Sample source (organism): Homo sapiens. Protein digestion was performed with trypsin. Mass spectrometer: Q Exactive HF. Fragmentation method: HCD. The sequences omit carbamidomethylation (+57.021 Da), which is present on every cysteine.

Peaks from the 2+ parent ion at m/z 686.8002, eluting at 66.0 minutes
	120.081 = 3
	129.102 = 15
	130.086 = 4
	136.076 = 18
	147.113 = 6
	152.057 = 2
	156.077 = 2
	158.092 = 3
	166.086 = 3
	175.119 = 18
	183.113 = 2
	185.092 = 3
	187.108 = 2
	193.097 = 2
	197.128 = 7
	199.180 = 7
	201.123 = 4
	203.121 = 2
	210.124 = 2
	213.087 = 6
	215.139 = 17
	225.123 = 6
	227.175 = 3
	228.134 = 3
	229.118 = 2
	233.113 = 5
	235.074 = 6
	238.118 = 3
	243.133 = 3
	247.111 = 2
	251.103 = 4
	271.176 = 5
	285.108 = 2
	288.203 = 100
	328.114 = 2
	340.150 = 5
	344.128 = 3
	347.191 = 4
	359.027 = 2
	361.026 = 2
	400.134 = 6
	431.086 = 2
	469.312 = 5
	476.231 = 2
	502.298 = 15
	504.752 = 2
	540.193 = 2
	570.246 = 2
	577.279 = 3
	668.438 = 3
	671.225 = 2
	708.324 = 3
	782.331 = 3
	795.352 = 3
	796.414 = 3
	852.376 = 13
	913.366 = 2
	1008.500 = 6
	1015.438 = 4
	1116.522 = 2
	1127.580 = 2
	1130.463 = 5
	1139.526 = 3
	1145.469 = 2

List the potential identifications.
ELDYGSMTEAEK
ID confidence: 0.99

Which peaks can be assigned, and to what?
y(1)-H2O at 129.10; y(1)-NH3 at 130.09; Imm-Y at 136.08; y(1) at 147.11; a(2) at 215.14; b(2)-H2O at 225.12; b(2) at 243.13; b(3)-H2O at 340.15; y(3) at 347.19; y(4) at 476.23; y(5) at 577.28; y(6) at 708.32; y(7) at 795.35; y(8) at 852.38; y(9) at 1015.44; y(10) at 1130.46

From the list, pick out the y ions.
y1, y3, y4, y5, y6, y7, y8, y9 and y10.